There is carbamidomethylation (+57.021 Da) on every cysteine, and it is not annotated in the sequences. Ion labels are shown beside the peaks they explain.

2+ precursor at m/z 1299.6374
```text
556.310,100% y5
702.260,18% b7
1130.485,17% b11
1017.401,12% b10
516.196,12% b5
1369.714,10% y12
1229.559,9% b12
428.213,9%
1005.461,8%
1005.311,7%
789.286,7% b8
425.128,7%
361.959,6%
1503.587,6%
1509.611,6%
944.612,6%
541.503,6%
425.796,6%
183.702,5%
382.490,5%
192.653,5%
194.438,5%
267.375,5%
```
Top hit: [Formyl]-DGESVDASDLLVVLEEETLPPSQK (long shot, 35%)

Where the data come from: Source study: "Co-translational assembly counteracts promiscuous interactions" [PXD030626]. This one is from Saccharomyces cerevisiae. Experimental condition: material: affinity pull-down eluate. The protease used was trypsin. The instrument was Orbitrap Fusion Lumos. Processing: isotope clusters collapsed and converted to charge 1; other peaks left as measured.